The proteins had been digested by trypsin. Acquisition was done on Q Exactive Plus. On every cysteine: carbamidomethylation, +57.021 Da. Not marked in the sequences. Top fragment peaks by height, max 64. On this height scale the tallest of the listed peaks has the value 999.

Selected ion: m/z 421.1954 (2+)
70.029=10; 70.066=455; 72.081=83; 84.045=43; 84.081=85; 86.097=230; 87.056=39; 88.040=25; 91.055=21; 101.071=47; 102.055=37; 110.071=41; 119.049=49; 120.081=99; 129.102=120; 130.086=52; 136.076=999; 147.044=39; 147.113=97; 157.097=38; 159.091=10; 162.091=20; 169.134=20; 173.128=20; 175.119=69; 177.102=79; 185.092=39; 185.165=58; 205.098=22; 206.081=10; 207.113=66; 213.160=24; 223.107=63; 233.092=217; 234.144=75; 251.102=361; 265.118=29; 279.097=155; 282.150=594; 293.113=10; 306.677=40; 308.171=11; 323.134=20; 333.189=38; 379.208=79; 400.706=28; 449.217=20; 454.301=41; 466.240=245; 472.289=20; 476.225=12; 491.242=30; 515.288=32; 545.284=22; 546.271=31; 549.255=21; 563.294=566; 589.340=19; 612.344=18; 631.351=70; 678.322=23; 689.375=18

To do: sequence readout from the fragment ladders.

A precursor at m/z 421.1954 with charge 2+ means a neutral mass of 840.376 Da.

y series from the C-terminal end, starting value H2O + H+ (19.018):
y1 175.119: +156.101 = R
y3 379.208: +204.089 = tentatively F + G, order unknown
y4 466.240: +87.032 = S
y5 563.294: +97.054 = P
y6 678.322: +115.028 = D
Subtracting the last y ion from MH+: 163.06 = Y

These singly charged ions give only part of the sequence: YDPS[204.089]R.

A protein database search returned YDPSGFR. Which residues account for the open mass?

GF accounts for the 204.089 gap (calc. 204.090).
The peptide's calculated mass is 840.377 Da.

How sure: secure, 98%
Identified fragments:
| m/z | ion |
|---|---|
| 175.119 | y1 |
| 379.208 | y3 |
| 466.240 | y4 |
| 563.294 | y5 |
| 282.150 | y5²⁺ |
| 678.322 | y6 |
| 279.097 | b2 |
| 449.217 | y4-NH3 |
| 545.284 | y5-H2O |
| 546.271 | y5-NH3 |
| 251.102 | a2 |
| 157.097 | internal PS-CO |
| 177.102 | internal GF-CO |
| 185.092 | internal PS |
| 205.098 | internal GF |
| 70.066 | P immonium |
| 88.040 | D immonium |
| 120.081 | F immonium |
| 136.076 | Y immonium |